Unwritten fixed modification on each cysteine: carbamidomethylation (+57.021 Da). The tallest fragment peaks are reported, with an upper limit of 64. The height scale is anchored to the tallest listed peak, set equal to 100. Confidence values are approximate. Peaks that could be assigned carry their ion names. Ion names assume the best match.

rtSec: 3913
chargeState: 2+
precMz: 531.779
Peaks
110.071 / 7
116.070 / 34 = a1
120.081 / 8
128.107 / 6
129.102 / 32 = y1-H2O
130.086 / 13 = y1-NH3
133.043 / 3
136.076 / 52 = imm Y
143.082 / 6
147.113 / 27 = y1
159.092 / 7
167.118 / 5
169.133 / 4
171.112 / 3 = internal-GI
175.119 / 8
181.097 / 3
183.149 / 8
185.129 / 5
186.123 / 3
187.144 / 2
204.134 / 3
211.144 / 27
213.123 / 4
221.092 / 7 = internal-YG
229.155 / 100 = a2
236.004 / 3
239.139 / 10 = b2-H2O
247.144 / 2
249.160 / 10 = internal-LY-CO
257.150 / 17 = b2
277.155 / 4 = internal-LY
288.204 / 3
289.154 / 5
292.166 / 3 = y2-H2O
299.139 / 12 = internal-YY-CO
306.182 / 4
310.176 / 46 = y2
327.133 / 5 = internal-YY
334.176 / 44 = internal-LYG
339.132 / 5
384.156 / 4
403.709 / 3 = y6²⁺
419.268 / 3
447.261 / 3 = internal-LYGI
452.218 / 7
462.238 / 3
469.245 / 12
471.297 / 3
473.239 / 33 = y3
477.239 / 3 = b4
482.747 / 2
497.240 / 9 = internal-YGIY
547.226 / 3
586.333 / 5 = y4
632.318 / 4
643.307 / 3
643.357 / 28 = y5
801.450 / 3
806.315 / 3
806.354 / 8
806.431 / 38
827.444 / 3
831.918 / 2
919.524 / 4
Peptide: (ac)-TLYGIYYK
Assignment confidence: 0.99
Alternatives: none close
Modifications: acetylation on the N-terminus
Monoisotopic mass: 1061.5433 Da
Intensity explained: 68%
Cleavages seen: 6 of 7
Source protein: Colipase (CLPS, P04118)
Location: 70-77
Order taken from the database: T1-L2

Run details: In terms of species, the sample is from Homo sapiens. Sample conditions: clinical group: histologically normal; time: adult; material: pancreas; extract: SDS-PAGE gel protein fractionation; method: gel fractionation, LTQ Orbitrap Elite; fraction: 23. The peptides result from digestion with trypsin. The peptide ions were fragmented by HCD.